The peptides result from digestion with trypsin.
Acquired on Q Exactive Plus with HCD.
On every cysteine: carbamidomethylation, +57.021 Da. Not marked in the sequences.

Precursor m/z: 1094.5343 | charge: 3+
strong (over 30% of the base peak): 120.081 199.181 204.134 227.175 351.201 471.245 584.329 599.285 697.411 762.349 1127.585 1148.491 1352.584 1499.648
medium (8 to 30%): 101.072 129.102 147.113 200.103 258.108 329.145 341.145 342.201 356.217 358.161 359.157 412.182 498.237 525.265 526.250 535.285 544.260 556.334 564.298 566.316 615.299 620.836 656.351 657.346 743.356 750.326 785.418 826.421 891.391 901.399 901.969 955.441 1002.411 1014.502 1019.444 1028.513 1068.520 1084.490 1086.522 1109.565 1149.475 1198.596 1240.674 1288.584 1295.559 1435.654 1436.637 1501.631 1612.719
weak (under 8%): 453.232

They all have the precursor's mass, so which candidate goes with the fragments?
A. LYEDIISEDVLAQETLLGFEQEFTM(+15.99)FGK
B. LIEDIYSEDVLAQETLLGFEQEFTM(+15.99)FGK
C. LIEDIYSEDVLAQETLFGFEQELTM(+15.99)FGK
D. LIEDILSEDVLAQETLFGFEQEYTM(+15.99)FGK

Answer D: LIEDILSEDVLAQETLFGFEQEYTM(+15.99)FGK. The b and y ions that match come to 5 for A, 9 for B, 9 for C and 21 for D.

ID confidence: high
Matched peaks: [(101.072, "Q immonium"), (120.081, "F immonium"), (129.102, "y1-H2O"), (147.113, "y1"), (199.181, "a2"), (200.103, "internal AQ"), (204.134, "y2"), (227.175, "b2"), (258.108, "internal QE"), (329.145, "internal AQE"), (341.145, "internal QET-H2O"), (342.201, "internal DIL"), (351.201, "y3"), (356.217, "b3"), (358.161, "internal IED"), (359.157, "internal QET"), (453.232, "b4-H2O"), (471.245, "b4"), (498.237, "y4"), (535.285, "y5-CH4SO"), (556.334, "a5"), (566.316, "b5-H2O"), (584.329, "b5"), (599.285, "y5"), (697.411, "b6"), (750.326, "y12++"), (762.349, "y6"), (891.391, "y7"), (1019.444, "y8"), (1028.513, "b9"), (1084.490, "y9-CH4SO"), (1109.565, "b10-H2O"), (1127.585, "b10"), (1148.491, "y9"), (1240.674, "b11"), (1288.584, "y11-CH4SO"), (1295.559, "y10"), (1352.584, "y11"), (1435.654, "y12-CH4SO"), (1499.648, "y12")]